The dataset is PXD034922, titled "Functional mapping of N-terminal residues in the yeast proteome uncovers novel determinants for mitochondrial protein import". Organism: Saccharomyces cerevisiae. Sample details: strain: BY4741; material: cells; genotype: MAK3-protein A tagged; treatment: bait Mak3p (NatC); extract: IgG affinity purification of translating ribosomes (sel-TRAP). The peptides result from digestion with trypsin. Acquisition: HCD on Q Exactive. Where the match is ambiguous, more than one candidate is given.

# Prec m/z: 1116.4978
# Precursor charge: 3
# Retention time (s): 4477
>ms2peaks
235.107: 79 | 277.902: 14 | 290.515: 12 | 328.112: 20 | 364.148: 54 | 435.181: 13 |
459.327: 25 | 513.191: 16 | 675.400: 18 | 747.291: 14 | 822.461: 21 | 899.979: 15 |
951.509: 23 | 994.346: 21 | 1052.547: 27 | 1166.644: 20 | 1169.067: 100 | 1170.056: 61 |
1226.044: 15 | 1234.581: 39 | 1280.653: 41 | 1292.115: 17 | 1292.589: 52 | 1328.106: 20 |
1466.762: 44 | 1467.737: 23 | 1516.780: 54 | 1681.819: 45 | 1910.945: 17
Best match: SFETDNADMPDDVTQGSAWDLTEFTDALKK
Est. probability: 90%
Modifications: none
Monoisotopic mass: 3346.4823 Da
Precursor error: -3.2 ppm
Cleavages seen: 14 of 29
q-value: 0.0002
Protein: Translation machinery-associated protein 46 (TMA46, Q12000)
Protein positions: 285-314
Observed mass: 3346.472 Da
Residues the ladder does not order: S1-F2, T4-A7, P10-V13, T14-Q15, G16-A18, D20-L21, T25-D26, A27-K30
Fragment matches:
235.107 b2
328.112 PDD internal
364.148 b3
459.327 y4
675.400 y6
747.291 b7-H2O
822.461 y7
951.509 y8
994.346 b9-NH3
1052.547 y9
1169.067 y21++
1226.044 y22-NH3++
1234.581 y22++
1280.653 y11
1292.115 y23++
1466.762 y12
1681.819 y15
1910.945 y17